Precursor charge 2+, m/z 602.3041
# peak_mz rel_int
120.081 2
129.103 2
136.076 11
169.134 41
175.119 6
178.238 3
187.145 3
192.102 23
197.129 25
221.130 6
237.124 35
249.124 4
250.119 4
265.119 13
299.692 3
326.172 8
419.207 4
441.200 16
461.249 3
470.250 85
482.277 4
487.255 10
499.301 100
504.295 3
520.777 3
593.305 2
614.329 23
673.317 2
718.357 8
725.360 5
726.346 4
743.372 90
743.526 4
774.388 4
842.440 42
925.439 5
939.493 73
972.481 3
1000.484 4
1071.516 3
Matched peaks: 136.076 = Y immonium, 169.134 = int. PV-CO, 175.119 = y1, 197.129 = int. PV, 237.124 = a2, 265.119 = b2, 326.172 = int. PVE, 441.200 = int. PVED, 461.249 = y8-H2O²⁺, 470.250 = y8²⁺, 482.277 = y4-NH3, 499.301 = y4, 520.777 = y9²⁺, 593.305 = prec-H2O²⁺, 614.329 = y5, 725.360 = y6-H2O, 726.346 = y6-NH3, 743.372 = y6, 842.440 = y7, 939.493 = y8
Candidate peptides:
1. YTPVEDPNLR (0.99)
PTMs: none
Bond coverage: 7 of 9
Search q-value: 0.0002
From protein: Kettin homolog (ketn-1, V6CLP5)
Stretches of unproven order: P7-L9

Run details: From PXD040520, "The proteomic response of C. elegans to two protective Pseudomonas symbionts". This sample is of Caenorhabditis elegans origin. Sample details: material: whole body; genotype: wild type; treatment: Pseudomonas lurida MYb11; time: 12 h post L4 (young adult); medium: peptone-free medium plates. The protease here was trypsin. Spectra were acquired by HCD fragmentation; the instrument was Orbitrap Fusion Lumos.